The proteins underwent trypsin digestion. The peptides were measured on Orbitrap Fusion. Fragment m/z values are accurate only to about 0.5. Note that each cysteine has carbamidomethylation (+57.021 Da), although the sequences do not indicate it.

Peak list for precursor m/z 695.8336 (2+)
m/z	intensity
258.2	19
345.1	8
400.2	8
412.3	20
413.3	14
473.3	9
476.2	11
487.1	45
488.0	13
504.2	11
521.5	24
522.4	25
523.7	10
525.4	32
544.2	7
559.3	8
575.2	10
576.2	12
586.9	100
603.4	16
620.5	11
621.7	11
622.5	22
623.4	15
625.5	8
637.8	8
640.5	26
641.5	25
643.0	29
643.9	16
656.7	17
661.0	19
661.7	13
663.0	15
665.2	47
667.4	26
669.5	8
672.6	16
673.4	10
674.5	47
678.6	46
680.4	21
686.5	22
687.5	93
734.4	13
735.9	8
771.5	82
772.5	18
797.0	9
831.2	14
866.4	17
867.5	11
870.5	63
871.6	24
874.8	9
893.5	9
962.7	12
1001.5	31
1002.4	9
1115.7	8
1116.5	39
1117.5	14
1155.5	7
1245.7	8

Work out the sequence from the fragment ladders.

Precursor m/z = 695.8336, charge = 2+, neutral mass = 1389.653 Da.

The y series goes from the C-terminus, and its starting value is water plus a proton (19.018):
y ion 412.3: +393.3 = a gap, left open
y ion 525.4: +113.1 = L/I
y ion 640.5: +115.1 = D
y ion 771.5: +131.0 = M
y ion 870.5: +99.0 = V
y ion 1001.5: +131.0 = M
y ion 1115.7: +114.2 = N
From: last y ion; to: whole peptide (MH+); difference: 275.0 = perhaps C(+57.02) + D, or F + K/Q, or K/Q + M(+15.99) (order unknown)

From the N-terminus, the b series, with one proton (1.007) as its origin:
b ion 620.5: +619.5 = a gap, left open
b ion 866.4: +245.9 = perhaps D + M, or F + V, or M(+15.99) + V (order unknown)
b ion 1116.5: +250.1 = perhaps H + L/I, or S + Y (order unknown)
Step from the final b ion to the whole peptide (MH+ - H2O): 256.1 = a gap consistent with K/Q + K/Q

From b 1116.5, y 412.3 and the neutral mass: 137.1 = H

Reading, N- to C-terminus: (275.0 Da)NMVMDLH(256.1 Da) (unresolved stretches are given as masses). L = Leu or Ile.

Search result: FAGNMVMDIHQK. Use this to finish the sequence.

275.0 = FAG (calculated 275.127)
256.1 = QK (calculated 256.154)
Its calculated mass is 1389.653 Da, and the precursor gives 1389.653.

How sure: 0.99
Assigned peaks:
258.2,b3-H2O or y2-NH3
412.3,y3
504.2,b5-NH3
525.4,y4
586.9,y10++
603.4,b6-NH3
620.5,b6
640.5,y5
734.4,b7-NH3
771.5,y6
772.5,y6 isotope
866.4,b8
867.5,b8 isotope
870.5,y7
871.6,y7 isotope
1001.5,y8
1002.4,y8 isotope
1115.7,y9
1116.5,b10
1117.5,b10 isotope
1155.5,y10-NH3